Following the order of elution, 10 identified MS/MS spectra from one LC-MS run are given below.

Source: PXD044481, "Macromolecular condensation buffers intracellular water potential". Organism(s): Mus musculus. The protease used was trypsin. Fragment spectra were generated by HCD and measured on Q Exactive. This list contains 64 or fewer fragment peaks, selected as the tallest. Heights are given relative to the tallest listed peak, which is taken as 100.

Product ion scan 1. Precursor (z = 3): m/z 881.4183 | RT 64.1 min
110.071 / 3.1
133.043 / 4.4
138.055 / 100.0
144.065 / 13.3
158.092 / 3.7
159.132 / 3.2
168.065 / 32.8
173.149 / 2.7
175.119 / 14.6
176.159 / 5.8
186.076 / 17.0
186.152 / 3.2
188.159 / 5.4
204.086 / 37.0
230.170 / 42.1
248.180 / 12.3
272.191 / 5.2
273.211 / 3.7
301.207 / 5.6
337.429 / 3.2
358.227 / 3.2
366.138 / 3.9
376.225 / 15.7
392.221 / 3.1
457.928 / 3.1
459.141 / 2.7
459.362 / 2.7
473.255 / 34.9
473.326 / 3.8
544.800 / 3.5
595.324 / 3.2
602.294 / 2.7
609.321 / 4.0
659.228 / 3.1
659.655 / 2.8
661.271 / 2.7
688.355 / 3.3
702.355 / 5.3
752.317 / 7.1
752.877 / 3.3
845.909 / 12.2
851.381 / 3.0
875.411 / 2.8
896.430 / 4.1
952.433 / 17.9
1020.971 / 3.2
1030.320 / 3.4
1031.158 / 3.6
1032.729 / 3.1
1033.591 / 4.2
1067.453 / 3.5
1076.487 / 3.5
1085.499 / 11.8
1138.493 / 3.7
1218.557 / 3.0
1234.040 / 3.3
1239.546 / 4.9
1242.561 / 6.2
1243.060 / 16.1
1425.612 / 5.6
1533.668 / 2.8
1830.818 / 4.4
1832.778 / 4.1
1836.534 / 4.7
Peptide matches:
  (tmt)-AGN(deam)EK(tmt)EEGETADTVGC(cam)C(cam)SLR, confident, 99%
Assignments:
imm(C(cam))	133.04
y1-17	158.09
y1	175.12
tag ion	230.17
a1	273.21
b1	301.21
b2	358.23
b3	473.26
b6^2	544.80
b4	602.29
b7^2	609.32
b9^2	702.36
y6	752.32
b10^2	752.88
b12^2	845.91
y7	851.38
prec-18^3	875.41
b13^2	896.43
y8	952.43
y16^2	1020.97
y9	1067.45
y17-18^2	1076.49
y17^2	1085.50
y10	1138.49
y11	1239.55
y13	1425.61

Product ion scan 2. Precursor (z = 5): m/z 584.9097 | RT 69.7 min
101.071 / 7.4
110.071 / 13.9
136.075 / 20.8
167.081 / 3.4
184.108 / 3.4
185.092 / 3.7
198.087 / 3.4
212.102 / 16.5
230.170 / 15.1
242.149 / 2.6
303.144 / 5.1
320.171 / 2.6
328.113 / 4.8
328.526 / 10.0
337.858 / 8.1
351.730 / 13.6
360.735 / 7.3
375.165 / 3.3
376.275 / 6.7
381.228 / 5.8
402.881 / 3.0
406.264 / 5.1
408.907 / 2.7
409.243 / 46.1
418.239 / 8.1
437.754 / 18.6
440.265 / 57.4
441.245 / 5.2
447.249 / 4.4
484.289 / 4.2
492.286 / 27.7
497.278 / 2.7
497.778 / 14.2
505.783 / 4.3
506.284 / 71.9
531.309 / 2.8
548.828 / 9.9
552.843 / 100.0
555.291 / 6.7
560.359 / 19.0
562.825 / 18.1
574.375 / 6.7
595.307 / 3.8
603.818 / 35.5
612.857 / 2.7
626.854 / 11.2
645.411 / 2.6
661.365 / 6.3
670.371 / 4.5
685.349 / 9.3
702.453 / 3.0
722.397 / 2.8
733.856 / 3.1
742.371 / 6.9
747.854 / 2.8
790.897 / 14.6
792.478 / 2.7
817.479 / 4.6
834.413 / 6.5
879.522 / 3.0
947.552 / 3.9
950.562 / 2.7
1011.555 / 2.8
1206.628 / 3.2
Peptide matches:
  (tmt)-K(tmt)DN(deam)GHIQSPNYPDDYRPSK(tmt) picked at isotope +1, probable, 90%
Assignments:
imm(Q)	101.07
imm(H)	110.07
imm(Y)	136.08
int SP-18	167.08
int PN-28	184.11
int SP	185.09
int PN	212.10
tag ion	230.17
int IQ	242.15
int YR	320.17
int PDD	328.11
b5^3	337.86
b2^2	351.73
int PNY	375.17
y1	376.28
y8^3	402.88
b3^2	409.24
b7^3	418.24
b4^2	437.75
y5^2	440.27
b8^3	447.25
b5-18^2	497.28
y6^2	497.78
b5^2	506.28
y7^2	555.29
y3	560.36
b6^2	562.83
y8-17^2	595.31
y8^2	603.82
b7^2	626.85
b8-18^2	661.37
b8^2	670.37
y9^2	685.35
b2	702.45
y10-17^2	733.86
y10^2	742.37
y11^2	790.90
b3	817.48
y12^2	834.41
y5	879.52
b5	1011.56
y8	1206.63

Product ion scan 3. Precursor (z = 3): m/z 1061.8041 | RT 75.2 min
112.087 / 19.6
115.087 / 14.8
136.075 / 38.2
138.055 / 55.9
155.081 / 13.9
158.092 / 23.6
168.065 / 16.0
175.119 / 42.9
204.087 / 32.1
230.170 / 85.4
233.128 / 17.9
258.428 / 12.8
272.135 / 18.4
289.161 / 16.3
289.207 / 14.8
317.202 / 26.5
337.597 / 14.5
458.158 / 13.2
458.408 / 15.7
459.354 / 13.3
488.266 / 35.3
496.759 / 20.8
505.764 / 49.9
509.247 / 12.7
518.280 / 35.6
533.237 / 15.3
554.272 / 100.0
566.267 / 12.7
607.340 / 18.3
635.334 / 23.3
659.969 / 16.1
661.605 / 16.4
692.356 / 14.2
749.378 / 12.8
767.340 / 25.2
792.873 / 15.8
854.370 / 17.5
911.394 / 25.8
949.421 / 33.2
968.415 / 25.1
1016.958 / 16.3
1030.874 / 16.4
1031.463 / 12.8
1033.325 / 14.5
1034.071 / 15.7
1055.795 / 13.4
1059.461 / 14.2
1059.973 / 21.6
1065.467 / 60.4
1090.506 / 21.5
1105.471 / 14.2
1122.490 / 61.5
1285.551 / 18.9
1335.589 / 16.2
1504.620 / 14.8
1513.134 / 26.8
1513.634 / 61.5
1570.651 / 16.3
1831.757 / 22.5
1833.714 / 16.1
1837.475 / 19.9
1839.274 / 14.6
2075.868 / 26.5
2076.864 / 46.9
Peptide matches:
  (tmt)-SGNFGGSRN(deam)MGGPYGGGNYGPGGSGGSGGYGGR picked at isotope +1, probable, 90%
Assignments:
imm(R-17)	112.09
imm(Y)	136.08
int GP	155.08
y1-17	158.09
y1	175.12
tag ion	230.17
y3-17	272.14
y3	289.16
a1	289.21
b1	317.20
b3	488.27
b8^2	496.76
y5	509.25
y13^2	533.24
b9^2	554.27
y6	566.27
a4	607.34
b4	635.33
b5	692.36
b6	749.38
y9	767.34
y10	854.37
y11	911.39
b18^2	949.42
y12	968.42
prec-17^3	1055.80
b20^2	1059.46
y13	1065.47
b9-17	1090.51
y14-17	1105.47
y14	1122.49
y15	1285.55
b12-17	1335.59
y18	1513.63
y19	1570.65
y24	2075.87
y24 M+1	2076.86

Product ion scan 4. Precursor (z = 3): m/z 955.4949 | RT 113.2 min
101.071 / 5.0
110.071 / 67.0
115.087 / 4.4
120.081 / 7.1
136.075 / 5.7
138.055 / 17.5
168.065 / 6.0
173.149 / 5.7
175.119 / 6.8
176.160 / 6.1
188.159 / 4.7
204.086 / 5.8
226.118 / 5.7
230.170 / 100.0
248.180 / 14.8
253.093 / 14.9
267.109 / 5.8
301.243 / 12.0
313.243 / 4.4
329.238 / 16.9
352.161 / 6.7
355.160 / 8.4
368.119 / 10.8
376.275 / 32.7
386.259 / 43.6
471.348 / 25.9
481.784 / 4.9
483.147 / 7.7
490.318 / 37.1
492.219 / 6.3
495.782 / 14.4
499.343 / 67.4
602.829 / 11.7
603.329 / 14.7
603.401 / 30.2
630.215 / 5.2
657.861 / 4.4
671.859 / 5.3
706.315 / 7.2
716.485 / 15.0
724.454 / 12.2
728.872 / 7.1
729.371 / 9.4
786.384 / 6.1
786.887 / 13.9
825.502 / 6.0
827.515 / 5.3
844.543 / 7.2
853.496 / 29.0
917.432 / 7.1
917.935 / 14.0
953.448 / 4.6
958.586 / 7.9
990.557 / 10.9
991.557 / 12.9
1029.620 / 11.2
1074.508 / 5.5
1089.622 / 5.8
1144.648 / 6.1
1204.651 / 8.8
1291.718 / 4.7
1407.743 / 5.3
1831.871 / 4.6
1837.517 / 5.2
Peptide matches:
  (tmt)-VGIPQEHVDHDDFDANQLLNK(tmt) picked at isotope +2, confident, 99%
Assignments:
imm(Q)	101.07
imm(H)	110.07
imm(F)	120.08
int PQ	226.12
tag ion	230.17
int DH	253.09
int EH	267.11
a1	301.24
b1	329.24
int HVD	352.16
int PQE	355.16
int DHD	368.12
y1	376.28
b2	386.26
a3	471.35
int DHDD	483.15
y2	490.32
int PQEH	492.22
b7^2	495.78
b3	499.34
b9^2	602.83
b9^2 M+1	603.33
y3	603.40
int PQEHVD	706.32
y4	716.49
b5	724.45
b11^2	728.87
b11^2 M+1	729.37
b12^2	786.38
b12^2 M+1	786.89
a6	825.50
y5-17	827.52
y5	844.54
b6	853.50
b14^2	917.43
b14^2 M+1	917.94
y6	958.59
b7	990.56
b7 M+1	991.56
y7	1029.62
b8	1089.62
y8	1144.65
b9	1204.65
y9	1291.72

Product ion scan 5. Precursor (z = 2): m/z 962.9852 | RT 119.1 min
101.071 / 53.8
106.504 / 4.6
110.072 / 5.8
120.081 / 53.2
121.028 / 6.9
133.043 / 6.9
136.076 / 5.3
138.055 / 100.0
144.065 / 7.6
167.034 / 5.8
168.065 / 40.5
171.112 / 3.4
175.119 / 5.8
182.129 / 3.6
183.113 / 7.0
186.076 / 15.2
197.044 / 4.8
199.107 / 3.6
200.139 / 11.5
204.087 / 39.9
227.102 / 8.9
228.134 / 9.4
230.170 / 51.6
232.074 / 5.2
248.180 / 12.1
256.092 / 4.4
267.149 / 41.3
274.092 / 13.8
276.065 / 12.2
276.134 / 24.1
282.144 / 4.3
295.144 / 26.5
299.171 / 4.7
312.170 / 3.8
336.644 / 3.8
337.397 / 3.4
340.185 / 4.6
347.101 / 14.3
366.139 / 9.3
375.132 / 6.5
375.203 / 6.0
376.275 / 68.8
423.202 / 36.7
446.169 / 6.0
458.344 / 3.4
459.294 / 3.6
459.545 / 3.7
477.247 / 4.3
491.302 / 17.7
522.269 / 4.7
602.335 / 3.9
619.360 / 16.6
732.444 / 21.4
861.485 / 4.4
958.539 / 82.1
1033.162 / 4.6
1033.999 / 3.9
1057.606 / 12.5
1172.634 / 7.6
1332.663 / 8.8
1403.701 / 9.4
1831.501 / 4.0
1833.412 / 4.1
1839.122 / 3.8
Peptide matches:
  FFQVAC(cam)DVPELQDK(tmt), confident, 99%
Assignments:
imm(Q)	101.07
imm(F)	120.08
imm(C(cam))	133.04
int VA	171.11
int PE-28	199.11
int QV-28	200.14
int PE	227.10
int QV	228.13
tag ion	230.17
int AC(cam)	232.07
a2	267.15
int C(cam)D	276.07
int FQ	276.13
b2	295.14
int QVA	299.17
int PEL	340.19
int AC(cam)D	347.10
int C(cam)DV	375.13
int FQV	375.20
y1	376.28
b3	423.20
int VAC(cam)D	446.17
y2	491.30
b4	522.27
y3-17	602.34
y3	619.36
y4	732.44
y5	861.49
y6	958.54
y7	1057.61
y8	1172.63
y9	1332.66
y10	1403.70

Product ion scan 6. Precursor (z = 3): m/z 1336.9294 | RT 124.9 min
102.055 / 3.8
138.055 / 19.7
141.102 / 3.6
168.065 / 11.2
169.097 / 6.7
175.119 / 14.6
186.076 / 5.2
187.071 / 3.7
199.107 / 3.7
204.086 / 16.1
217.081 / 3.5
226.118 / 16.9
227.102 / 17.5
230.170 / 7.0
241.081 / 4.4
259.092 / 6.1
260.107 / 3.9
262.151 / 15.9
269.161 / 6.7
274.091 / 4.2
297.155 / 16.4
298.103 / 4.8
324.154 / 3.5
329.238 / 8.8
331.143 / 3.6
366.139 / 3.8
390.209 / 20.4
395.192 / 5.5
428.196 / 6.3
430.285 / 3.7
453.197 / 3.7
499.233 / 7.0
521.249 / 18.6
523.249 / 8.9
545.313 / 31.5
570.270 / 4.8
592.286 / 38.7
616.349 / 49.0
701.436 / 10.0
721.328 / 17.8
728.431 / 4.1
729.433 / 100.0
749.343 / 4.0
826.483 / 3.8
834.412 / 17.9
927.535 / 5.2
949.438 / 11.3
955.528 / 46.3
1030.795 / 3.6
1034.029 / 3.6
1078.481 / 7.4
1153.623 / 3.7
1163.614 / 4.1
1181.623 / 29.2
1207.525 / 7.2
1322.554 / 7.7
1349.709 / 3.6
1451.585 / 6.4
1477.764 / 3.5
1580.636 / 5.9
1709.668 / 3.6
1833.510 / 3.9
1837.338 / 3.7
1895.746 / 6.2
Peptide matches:
  (tmt)-VTDALPEPEPAGAM(ox)AASEEGEEEEDEEDLEAMQSR picked at isotope +2, probable, 90%
Assignments:
imm(E)	102.06
int PA-28	141.10
int PA	169.10
y1	175.12
int DA	187.07
int PE-28	199.11
int TD	217.08
int PAG	226.12
int PE	227.10
tag ion	230.17
int EE-18	241.08
int EE	259.09
int MQ	260.11
y2	262.15
int PAGA	297.16
int PEP	324.15
b1	329.24
int AMQ	331.14
y3	390.21
int PEPA	395.19
b2	430.29
int PEPE	453.20
y4	521.25
int PEPAGA	523.25
b3	545.31
y5	592.29
b4	616.35
a5	701.44
y6	721.33
b5	729.43
b6	826.48
y7	834.41
a7	927.54
y8	949.44
b7	955.53
y9	1078.48
a9	1153.62
b9-18	1163.61
b9	1181.62
y10	1207.53
y11	1322.55
b11	1349.71
y12	1451.59
b13	1477.76
y13	1580.64
y14	1709.67
y16	1895.75

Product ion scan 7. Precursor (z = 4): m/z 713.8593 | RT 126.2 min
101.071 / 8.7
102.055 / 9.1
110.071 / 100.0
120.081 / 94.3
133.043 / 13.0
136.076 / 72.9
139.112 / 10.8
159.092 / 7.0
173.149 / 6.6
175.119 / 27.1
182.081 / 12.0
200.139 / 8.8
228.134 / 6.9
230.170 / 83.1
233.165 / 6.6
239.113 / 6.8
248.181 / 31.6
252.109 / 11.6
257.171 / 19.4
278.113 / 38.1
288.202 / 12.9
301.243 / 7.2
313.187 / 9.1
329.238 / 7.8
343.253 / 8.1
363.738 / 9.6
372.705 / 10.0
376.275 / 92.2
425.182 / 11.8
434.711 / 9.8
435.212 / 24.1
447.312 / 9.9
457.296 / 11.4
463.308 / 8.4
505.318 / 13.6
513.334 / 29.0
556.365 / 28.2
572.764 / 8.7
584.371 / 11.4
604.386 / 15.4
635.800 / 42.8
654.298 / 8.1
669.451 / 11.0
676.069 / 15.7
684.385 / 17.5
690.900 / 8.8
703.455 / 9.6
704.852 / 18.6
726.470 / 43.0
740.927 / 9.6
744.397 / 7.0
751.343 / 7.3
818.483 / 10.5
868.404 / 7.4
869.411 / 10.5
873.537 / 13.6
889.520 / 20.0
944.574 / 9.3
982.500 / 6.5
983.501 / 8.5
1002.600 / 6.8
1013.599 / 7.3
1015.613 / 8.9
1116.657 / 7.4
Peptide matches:
  (tmt)-VAGVLGFAATHNLYSM(ox)DDC(cam)AHK(tmt) picked at isotope +1, confident, 98%
Assignments:
imm(H)	110.07
imm(F)	120.08
imm(C(cam))	133.04
imm(Y)	136.08
int NL-28	200.14
int NL	228.13
tag ion	230.17
int TH	239.11
int HN	252.11
y2^2	257.17
a1	301.24
b1	329.24
y4^2	372.71
y1	376.28
b3	457.30
y2	513.33
b4	556.37
y3	584.37
b5	669.45
b12^2	684.39
b6	726.47
b13^2	740.93
y4	744.40
b7	873.54
b8	944.57
b9	1015.61
b10	1116.66

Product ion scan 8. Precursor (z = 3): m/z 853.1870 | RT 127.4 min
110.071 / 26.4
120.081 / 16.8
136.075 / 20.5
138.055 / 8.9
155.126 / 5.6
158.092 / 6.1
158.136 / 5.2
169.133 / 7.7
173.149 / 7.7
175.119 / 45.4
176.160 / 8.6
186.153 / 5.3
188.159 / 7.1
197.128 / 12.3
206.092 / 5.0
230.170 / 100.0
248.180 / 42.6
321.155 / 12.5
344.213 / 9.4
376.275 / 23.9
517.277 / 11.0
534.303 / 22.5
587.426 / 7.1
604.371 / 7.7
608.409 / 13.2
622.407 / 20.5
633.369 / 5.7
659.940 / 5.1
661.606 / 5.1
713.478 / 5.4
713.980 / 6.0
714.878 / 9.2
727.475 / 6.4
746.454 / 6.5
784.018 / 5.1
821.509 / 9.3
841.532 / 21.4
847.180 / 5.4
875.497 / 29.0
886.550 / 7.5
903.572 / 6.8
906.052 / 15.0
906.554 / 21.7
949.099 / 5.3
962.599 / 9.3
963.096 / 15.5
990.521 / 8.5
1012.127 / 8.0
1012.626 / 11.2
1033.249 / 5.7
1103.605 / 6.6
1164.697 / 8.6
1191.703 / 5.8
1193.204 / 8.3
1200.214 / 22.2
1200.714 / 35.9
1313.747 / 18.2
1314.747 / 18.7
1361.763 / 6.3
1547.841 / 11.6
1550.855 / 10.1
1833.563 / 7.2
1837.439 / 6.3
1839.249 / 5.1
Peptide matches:
  (tmt)-K(tmt)NANK(tmt)PLLDEIVPVYR picked at isotope +1, confident, 99%
Assignments:
imm(Y)	136.08
y1-17	158.09
y1	175.12
tag ion	230.17
y2-17	321.16
y4-17	517.28
y4	534.30
b1	587.43
b5^2	622.41
y5	633.37
b7^2	727.48
y6	746.45
b8^2	784.02
b9^2	841.53
prec-17^3	847.18
y7	875.50
b4	886.55
b10^2	906.05
b10^2 M+1	906.55
b11^2	962.60
b11^2 M+1	963.10
y8	990.52
b12^2	1012.13
b12^2 M+1	1012.63
y9	1103.61
y11	1313.75
y11 M+1	1314.75

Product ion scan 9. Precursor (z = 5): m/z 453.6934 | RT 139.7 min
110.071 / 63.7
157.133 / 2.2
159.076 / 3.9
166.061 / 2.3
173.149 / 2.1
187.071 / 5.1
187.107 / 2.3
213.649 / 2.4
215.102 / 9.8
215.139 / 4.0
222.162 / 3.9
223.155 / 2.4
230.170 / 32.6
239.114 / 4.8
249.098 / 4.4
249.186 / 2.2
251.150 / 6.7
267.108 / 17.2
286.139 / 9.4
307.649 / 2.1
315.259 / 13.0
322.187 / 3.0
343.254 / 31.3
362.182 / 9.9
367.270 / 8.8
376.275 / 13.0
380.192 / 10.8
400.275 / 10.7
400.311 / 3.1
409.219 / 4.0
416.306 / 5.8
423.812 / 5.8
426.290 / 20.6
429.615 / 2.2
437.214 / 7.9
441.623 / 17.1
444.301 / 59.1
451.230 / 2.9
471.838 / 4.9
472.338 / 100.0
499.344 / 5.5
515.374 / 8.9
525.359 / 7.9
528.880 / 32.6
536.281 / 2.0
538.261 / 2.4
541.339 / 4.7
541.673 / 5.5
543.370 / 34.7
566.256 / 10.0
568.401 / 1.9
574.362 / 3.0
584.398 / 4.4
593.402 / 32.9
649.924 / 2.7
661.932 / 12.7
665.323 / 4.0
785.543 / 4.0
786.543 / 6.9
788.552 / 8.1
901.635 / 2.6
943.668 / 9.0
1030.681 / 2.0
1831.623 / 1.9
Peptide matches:
  (tmt)-ITVVDALHEIPLK(tmt)K(tmt) picked at isotope +1, confident, 99%
Assignments:
imm(H)	110.07
int DA-28	159.08
int DA	187.07
int VD-28	187.11
int VD	215.10
int LH-28	223.16
tag ion	230.17
int HE-28	239.11
int HE-18	249.10
int LH	251.15
int HE	267.11
int VDA	286.14
a1	315.26
int ALH	322.19
b1	343.25
int LHE-18	362.18
y2^2	367.27
y1	376.28
int LHE	380.19
a2	416.31
y3^2	423.81
b2-18	426.29
int DALH	437.21
y7^3	441.62
b2	444.30
int ALHE	451.23
y4^2	472.34
a3	515.37
b3-18	525.36
y5^2	528.88
y10^3	541.34
y10^3 M+1	541.67
b3	543.37
int PLK(tmt)	568.40
y11^3	574.36
y6-18^2	584.40
y6^2	593.40
y7^2	661.93
y4	943.67

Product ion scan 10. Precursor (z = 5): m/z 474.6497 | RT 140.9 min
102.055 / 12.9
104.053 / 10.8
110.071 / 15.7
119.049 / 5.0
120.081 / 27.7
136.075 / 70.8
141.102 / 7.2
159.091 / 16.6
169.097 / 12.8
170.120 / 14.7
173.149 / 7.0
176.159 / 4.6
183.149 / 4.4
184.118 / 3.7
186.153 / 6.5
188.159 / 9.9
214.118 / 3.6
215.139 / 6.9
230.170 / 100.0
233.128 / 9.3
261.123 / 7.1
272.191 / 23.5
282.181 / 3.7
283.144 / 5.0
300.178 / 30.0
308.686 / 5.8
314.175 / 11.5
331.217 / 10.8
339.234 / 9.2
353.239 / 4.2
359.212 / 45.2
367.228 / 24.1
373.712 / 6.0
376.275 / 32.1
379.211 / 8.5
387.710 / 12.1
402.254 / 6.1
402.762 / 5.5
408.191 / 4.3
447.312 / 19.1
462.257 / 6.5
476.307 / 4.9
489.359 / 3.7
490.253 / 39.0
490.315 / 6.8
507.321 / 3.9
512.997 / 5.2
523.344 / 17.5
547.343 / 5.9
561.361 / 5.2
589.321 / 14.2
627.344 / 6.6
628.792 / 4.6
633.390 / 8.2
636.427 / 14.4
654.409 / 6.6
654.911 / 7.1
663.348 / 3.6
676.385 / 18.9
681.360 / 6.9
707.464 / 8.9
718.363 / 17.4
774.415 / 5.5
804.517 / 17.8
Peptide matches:
  (tmt)-HPYFYAPELLYYANK(tmt) and a sodium ion in place of a proton (+21.982 Da), position not fixed by the fragments, probable, 90%
Assignments:
imm(H)	110.07
imm(F)	120.08
imm(Y)	136.08
b1^2	184.12
tag ion	230.17
b3^2	314.18
a1	339.23
b1	367.23
y1	376.28
b4^2	387.71
int PYF	408.19
y2	490.32
b3	627.34
b8^2	628.79
y9^2	681.36
b4	774.42